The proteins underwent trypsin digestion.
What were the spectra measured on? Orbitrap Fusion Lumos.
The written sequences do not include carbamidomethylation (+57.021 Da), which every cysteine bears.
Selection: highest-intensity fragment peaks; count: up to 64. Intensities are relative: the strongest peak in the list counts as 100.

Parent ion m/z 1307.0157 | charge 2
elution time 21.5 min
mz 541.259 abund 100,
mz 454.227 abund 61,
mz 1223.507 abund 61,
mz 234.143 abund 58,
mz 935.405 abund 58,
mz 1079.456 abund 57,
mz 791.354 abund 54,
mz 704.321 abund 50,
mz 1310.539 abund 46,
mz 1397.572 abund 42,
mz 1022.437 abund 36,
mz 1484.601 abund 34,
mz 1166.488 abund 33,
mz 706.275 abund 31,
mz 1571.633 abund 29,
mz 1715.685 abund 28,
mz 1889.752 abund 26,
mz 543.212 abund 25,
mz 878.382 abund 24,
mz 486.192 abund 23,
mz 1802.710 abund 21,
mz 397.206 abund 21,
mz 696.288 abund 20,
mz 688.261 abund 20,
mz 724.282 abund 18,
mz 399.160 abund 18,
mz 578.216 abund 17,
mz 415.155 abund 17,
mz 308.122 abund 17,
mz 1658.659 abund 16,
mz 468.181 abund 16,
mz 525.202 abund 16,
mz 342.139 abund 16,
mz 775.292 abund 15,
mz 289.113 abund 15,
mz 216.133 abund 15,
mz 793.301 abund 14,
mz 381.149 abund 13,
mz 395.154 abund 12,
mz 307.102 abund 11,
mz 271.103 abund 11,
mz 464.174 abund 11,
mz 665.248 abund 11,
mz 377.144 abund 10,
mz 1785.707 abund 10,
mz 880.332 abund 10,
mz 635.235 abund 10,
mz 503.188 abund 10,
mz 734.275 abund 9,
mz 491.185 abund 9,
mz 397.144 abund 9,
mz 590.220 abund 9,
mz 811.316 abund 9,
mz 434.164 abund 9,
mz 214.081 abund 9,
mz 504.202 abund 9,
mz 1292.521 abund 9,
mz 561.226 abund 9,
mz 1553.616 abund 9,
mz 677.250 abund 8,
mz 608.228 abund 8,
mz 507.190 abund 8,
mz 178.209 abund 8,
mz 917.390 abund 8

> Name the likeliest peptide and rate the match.
AGSGSGSGYSSGSSSSSGSGSGSSYSGYSK
Match probability: 0.99

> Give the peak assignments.
* 216.133 = y2-H2O
* 234.143 = y2
* 289.113 = internal GSGS
* 308.122 = internal SGY
* 342.139 = b5-H2O
* 395.154 = internal SGYS
* 397.206 = y3
* 399.160 = b6-H2O
* 454.227 = y4
* 486.192 = b7-H2O
* 504.202 = b7
* 541.259 = y5
* 543.212 = b8-H2O
* 561.226 = b8
* 696.288 = a9
* 704.321 = y6
* 706.275 = b9-H2O
* 724.282 = b9
* 791.354 = y7
* 793.301 = b10-H2O
* 811.316 = b10
* 878.382 = y8
* 880.332 = b11-H2O
* 917.390 = y9-H2O
* 935.405 = y9
* 1022.437 = y10
* 1079.456 = y11
* 1166.488 = y12
* 1223.507 = y13
* 1292.521 = y14-H2O
* 1310.539 = y14
* 1397.572 = y15
* 1484.601 = y16
* 1553.616 = y17-H2O
* 1571.633 = y17
* 1658.659 = y18
* 1715.685 = y19
* 1785.707 = y20-NH3
* 1802.710 = y20
* 1889.752 = y21

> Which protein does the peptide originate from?
DNA mismatch repair protein MutL (mutL, A5FNH2), residues 380 to 409.

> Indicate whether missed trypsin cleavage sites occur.
No, none.

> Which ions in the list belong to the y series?
y2, y3, y4, y5, y6, y7, y8, y9, y10, y11, y12, y13, y14, y15, y16, y17, y18, y19, y20 and y21.

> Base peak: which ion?
The peak at m/z 541.259 is y5: the last 5 residues (SGYSK), charge 1+.